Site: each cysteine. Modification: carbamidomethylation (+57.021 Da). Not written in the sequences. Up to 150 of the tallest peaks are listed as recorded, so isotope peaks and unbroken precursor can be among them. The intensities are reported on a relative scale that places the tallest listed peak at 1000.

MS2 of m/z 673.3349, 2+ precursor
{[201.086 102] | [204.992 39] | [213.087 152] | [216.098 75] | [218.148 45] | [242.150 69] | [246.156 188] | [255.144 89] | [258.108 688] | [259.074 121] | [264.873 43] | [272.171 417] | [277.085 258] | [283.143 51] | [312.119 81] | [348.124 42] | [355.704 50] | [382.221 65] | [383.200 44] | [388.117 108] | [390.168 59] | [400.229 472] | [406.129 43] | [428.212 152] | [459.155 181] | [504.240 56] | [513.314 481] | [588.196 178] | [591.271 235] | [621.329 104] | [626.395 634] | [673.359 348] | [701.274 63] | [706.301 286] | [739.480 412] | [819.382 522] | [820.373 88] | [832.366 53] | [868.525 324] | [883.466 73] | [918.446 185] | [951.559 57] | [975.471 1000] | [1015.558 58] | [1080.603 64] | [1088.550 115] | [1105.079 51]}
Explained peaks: y2 +AR at 246.156, y4 +EE at 504.240, y5 +S at 591.271, y6 +D at 706.301, y7 +L at 819.382, y8 +V at 918.446, y9 +G at 975.471, y10 +L at 1088.550, b3 +DAA at 258.108, b5 +LG at 428.212, internal ALG at 242.150
Top candidate: DAALGVLDSEEAR, probability 0.99
Chemical formula: C55H92N16O23
Precursor mass error: +2.3 ppm
Intensity explained: 39%
Source protein: Allophycocyanin subunit alpha-B (apcD, O68966)
Order taken from the database: D1-A3, A12-R13

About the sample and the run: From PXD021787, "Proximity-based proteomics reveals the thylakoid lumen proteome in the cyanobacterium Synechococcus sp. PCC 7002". Organisms in this study: Synechococcus sp. and Picosynechococcus sp. PCC 7002. Sample conditions: strain: PCC 7002; material: cells; medium: A+ medium, 37 °C, continuous light; treatment: biotin-phenol 2.5 mM 30 min then H2O2 10 mM 1 min (APEX2 labelling); extract: streptavidin enrichment of biotinylated proteins, on-bead trypsin digest. Proteins were digested with trypsin. Acquisition instrument: Q Exactive HF-X. Fragment peaks have been charge-reduced to 1+ wherever their charge could be determined.